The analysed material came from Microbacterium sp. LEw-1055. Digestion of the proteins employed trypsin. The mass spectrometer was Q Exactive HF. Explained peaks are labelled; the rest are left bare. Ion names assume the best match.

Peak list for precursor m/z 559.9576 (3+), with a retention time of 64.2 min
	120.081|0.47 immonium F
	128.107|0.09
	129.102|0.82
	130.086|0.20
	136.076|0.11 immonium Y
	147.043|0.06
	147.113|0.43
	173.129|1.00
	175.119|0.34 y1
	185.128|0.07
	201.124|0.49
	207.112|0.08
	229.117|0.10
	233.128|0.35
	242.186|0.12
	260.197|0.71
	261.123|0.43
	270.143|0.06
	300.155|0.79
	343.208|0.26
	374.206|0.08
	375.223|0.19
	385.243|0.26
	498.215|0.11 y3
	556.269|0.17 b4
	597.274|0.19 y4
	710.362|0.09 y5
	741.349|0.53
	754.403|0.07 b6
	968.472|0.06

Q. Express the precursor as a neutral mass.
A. 1676.851 Da, the result of (m/z minus 1.00728) times 3.

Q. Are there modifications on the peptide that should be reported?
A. Yes, it has carbamidomethylation on C11.

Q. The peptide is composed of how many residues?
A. A total of 13 residues.

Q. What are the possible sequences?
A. FHRDVVVDLVC[Carbamidomethyl]YR [secure]

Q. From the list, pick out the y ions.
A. y1, y3, y4 and y5.

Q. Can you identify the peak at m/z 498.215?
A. Ion: y3. m/z: 498.215. Corresponds to the last 3 residues (CYR), charge 1+.

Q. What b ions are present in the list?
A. b4 and b6.

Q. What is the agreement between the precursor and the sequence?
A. The computed m/z is 559.9558; the error is therefore +3.1 ppm.